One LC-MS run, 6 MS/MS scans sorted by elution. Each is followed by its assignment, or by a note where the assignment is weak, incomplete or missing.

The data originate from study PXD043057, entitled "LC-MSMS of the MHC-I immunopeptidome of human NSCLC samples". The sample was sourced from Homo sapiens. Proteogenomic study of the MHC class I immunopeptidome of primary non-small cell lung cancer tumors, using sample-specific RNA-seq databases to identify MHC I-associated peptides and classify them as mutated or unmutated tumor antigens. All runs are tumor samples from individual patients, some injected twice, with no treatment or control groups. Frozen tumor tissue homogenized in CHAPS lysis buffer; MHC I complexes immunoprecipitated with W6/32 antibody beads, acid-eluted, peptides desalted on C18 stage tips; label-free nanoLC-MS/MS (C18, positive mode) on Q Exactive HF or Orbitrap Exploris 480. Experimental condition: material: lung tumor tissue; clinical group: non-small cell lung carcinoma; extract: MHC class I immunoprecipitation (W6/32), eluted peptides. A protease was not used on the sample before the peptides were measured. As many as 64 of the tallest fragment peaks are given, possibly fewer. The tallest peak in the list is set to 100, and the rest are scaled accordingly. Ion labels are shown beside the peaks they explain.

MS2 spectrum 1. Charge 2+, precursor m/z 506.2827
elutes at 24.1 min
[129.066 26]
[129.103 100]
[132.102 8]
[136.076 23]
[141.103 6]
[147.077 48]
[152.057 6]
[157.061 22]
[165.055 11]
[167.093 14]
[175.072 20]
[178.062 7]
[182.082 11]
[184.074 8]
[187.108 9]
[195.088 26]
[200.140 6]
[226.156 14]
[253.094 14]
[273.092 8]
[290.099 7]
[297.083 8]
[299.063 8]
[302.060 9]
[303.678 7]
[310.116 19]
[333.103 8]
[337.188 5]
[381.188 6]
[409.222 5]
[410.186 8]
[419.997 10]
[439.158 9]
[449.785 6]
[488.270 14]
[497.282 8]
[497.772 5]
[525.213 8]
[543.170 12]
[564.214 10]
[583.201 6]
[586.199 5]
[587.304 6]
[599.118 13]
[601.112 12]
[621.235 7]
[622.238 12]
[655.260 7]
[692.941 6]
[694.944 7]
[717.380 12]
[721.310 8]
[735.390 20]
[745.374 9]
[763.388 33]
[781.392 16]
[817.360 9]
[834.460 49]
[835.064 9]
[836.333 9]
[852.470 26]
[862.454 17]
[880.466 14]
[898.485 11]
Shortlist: unidentified

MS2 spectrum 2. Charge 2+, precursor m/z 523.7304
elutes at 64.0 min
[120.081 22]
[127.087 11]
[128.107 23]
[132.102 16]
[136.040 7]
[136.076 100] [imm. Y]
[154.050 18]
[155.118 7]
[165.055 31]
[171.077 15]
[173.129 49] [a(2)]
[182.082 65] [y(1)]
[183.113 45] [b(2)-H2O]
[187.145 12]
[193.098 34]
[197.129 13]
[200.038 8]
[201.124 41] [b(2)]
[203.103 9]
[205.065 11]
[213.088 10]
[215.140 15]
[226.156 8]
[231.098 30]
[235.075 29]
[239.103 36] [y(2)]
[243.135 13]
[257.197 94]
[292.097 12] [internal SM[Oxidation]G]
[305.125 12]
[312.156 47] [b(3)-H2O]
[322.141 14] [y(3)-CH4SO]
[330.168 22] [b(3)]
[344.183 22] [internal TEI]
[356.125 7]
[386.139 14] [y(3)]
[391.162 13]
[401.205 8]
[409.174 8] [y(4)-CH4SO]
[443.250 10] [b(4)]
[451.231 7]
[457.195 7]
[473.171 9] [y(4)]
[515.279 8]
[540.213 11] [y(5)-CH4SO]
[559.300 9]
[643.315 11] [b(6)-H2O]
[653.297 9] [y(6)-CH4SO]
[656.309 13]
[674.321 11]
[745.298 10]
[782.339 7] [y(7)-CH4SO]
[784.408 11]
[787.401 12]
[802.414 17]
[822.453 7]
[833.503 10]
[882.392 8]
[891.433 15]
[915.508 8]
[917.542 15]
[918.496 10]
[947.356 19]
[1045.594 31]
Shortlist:
* VTEIMSM[Oxidation]GY (confident)
Modified residues: oxidation on M7; Error: +0.2 ppm; Share of listed intensity explained: 43%; Order taken from the database: V1-T2

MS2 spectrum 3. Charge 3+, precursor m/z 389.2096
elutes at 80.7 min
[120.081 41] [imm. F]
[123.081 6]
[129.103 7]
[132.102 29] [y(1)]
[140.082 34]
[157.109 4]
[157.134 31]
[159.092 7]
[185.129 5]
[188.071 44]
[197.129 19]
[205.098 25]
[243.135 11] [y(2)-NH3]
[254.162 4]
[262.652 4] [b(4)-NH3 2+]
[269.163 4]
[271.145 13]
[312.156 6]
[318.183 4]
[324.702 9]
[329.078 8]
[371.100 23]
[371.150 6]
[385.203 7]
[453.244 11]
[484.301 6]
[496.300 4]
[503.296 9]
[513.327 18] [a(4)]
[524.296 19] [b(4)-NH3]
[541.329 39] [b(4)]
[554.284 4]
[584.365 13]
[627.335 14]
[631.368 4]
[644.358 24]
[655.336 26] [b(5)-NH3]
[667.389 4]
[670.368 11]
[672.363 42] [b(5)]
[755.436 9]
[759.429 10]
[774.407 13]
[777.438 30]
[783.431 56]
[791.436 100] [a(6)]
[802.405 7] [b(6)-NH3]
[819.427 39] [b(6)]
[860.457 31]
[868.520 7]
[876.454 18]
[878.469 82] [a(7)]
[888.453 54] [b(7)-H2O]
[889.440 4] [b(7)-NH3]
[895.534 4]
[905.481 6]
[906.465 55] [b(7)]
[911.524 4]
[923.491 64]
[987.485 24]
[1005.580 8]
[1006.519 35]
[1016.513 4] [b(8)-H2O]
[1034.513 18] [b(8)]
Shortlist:
* RVREMFSQL (fairly confident)
Modified residues: none; Error: -0.3 ppm; Share of listed intensity explained: 46%; Order taken from the database: R1-E4
Apparently also in the isolation window: RPMLERIHL (3+, m/z 388.89): 254.162 = b(2), 269.163 = y(2), 385.203 = b(3), 627.335 = b(5), 667.389 = y(5), 783.431 = b(6)

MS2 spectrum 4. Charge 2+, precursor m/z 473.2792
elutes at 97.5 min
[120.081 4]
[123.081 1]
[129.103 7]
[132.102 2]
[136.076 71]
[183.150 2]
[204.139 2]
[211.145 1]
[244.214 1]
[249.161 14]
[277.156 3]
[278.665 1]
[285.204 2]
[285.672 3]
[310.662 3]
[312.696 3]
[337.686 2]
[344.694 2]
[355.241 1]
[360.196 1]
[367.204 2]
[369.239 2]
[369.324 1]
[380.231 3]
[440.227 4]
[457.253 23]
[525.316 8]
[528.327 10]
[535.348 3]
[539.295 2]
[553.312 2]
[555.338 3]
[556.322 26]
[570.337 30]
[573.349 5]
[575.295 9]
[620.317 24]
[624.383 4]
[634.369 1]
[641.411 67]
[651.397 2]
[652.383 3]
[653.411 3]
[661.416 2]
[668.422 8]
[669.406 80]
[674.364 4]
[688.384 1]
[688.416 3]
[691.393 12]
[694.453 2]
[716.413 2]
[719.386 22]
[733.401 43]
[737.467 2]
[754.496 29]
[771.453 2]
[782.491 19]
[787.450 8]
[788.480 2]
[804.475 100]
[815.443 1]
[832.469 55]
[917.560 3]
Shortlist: unknown

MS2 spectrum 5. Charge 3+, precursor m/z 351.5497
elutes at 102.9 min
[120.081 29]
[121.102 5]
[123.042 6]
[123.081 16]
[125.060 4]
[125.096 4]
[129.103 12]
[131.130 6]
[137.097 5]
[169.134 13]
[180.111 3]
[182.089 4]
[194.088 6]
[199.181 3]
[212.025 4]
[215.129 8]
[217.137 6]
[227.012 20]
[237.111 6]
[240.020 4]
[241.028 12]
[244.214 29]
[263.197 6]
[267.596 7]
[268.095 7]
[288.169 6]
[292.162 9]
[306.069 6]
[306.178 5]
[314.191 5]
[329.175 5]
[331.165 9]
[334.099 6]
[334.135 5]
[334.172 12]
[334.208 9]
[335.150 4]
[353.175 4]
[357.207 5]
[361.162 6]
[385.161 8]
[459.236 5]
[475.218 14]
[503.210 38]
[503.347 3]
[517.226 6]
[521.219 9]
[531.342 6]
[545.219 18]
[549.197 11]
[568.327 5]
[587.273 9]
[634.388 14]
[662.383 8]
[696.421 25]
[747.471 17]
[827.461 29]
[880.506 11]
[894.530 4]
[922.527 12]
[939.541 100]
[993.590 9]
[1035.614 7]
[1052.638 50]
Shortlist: no peptide assigned

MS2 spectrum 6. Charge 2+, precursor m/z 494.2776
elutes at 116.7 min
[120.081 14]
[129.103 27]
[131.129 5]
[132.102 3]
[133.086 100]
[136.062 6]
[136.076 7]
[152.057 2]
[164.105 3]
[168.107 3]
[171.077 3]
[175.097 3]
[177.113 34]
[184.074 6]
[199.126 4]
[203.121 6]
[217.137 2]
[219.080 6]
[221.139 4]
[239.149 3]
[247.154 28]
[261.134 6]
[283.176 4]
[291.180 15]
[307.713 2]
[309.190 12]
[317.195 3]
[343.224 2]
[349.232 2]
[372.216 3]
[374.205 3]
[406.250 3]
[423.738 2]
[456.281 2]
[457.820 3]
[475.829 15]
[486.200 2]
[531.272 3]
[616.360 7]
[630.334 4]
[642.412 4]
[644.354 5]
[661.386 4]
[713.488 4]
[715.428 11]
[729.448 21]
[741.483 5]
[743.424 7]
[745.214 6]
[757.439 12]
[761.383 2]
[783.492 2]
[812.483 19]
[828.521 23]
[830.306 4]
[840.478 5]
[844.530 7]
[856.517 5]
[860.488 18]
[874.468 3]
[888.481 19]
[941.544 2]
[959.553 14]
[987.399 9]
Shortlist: no reliable match